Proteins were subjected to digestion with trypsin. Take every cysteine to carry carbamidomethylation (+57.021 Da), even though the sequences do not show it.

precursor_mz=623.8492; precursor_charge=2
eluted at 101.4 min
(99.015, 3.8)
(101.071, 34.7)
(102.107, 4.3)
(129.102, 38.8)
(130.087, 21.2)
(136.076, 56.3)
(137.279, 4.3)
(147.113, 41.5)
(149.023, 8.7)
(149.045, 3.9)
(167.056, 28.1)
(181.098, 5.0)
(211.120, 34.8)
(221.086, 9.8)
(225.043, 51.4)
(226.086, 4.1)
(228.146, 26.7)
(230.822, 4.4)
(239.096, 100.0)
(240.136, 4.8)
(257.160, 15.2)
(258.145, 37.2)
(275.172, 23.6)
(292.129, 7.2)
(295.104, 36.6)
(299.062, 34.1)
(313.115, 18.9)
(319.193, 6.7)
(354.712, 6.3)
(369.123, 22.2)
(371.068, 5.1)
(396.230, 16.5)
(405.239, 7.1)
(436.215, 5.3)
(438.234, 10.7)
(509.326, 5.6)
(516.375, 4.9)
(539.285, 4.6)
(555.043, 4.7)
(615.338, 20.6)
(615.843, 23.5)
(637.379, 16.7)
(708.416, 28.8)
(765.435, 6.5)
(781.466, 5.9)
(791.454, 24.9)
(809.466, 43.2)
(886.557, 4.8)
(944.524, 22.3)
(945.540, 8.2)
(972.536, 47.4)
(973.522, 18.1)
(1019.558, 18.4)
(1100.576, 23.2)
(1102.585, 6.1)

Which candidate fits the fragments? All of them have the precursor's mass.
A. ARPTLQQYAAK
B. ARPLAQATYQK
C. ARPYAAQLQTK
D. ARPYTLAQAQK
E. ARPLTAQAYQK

B fits best. Matches among the b and y ions: 4 for A, 15 for B, 4 for C, 6 for D and 9 for E.

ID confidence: 0.99
Fragment assignments:
| m/z | ion |
|---|---|
| 147.11 | y1 |
| 275.17 | y2 |
| 438.23 | y3 |
| 539.29 | y4 |
| 1019.56 | y9 |
| 228.15 | b2 |
| 509.33 | b5 |
| 637.38 | b6 |
| 319.19 | b6^2 |
| 708.42 | b7 |
| 354.71 | b7^2 |
| 809.47 | b8 |
| 405.24 | b8^2 |
| 972.54 | b9 |
| 1100.58 | b10 |
| 129.10 | y1-H2O |
| 130.09 | y1-NH3 |
| 257.16 | y2-H2O |
| 258.15 | y2-NH3 |
| 211.12 | b2-NH3 |
| 791.45 | b8-H2O |
| 396.23 | b8-H2O^2 |
| 781.47 | a8 |
| 615.34 | p-NH3^2 |
| 292.13 | YQ internal |
| 101.07 | imm(Q) |
| 136.08 | imm(Y) |
| 615.84 | p-NH3^2+i |